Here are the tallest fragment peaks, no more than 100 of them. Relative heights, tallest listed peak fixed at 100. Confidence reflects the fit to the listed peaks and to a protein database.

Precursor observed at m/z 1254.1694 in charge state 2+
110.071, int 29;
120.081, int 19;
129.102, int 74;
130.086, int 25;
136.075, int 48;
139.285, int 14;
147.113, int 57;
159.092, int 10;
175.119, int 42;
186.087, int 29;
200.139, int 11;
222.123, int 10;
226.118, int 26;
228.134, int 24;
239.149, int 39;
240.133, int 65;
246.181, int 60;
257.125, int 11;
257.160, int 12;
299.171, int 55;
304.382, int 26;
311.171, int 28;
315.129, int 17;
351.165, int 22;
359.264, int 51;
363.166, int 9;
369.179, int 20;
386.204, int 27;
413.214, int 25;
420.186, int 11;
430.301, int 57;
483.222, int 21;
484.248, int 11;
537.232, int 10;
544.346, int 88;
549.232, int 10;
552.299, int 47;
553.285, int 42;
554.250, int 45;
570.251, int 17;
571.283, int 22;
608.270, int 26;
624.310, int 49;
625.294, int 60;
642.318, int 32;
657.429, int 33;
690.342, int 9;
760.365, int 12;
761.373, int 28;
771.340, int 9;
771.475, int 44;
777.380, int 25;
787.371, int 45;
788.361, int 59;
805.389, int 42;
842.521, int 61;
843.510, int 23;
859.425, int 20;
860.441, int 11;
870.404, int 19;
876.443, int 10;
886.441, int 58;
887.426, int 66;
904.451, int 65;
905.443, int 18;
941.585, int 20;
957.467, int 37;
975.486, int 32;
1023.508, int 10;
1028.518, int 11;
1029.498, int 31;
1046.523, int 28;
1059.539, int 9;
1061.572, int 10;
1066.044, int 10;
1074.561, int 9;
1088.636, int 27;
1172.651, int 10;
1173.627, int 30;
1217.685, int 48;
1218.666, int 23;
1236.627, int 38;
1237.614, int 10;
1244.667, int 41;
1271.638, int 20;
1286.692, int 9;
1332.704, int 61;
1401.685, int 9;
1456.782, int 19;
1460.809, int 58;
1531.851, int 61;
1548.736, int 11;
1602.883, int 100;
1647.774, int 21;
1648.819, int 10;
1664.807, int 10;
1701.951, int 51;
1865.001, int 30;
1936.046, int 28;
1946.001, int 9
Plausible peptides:
1. EKENAAYVAAKDEFVANINAIVK (90%)
PTMs: none
Molecular formula: C112H179N29O36
Calculated mass: 2506.3068 Da
Precursor mass error: +7.0 ppm
Intensity explained: 57%
Backbone bonds with an ion: 18 of 22
Protein match: Peptidase M14 domain-containing protein (PCOR1329_LOCUS4079, A0ABN9PQD4)
Precursor neutral mass: 2506.324 Da
Explained peaks: Imm-F at 120.081, y1-H2O at 129.102, y1-NH3 at 130.086, Imm-Y at 136.075, y1 at 147.113, internal NA at 186.087, internal AK at 200.139, internal NI at 228.134, b2-H2O at 240.133, y2 at 246.181, internal NAA at 257.125, internal ANI at 299.171, internal ENA at 315.129, y3 at 359.264, b3-H2O at 369.179, internal AAKD at 386.204, internal ANIN at 413.214, internal NAAY at 420.186, y4 at 430.301, b4-H2O at 483.222, y5 at 544.346, b5-H2O at 554.250, b6-H2O at 625.294, y6 at 657.429, y7 at 771.475, b7-H2O at 788.361, y8 at 842.521, b8-H2O at 887.426, b8 at 905.443, y9 at 941.585, b10-H2O at 1029.498, y10 at 1088.636, y11 at 1217.685, y12 at 1332.704, b13-H2O at 1401.685, y13 at 1460.809, y14 at 1531.851, b14-H2O at 1548.736, y15 at 1602.883, b15-H2O at 1647.774, y16 at 1701.951, y17 at 1865.001, y18 at 1936.046

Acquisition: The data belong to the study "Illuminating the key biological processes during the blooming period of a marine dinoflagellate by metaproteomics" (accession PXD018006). The sample was prepared from Prorocentrum donghaiense. Trypsin digestion, Strata-X C18 desalting, high-pH reversed-phase fractionation into 10 fractions, each analysed twice by nano-LC-MS/MS on a Q Exactive HF, data-dependent top-30 acquisition, label-free. Protein digestion was performed with trypsin. Acquisition: HCD on Q Exactive HF.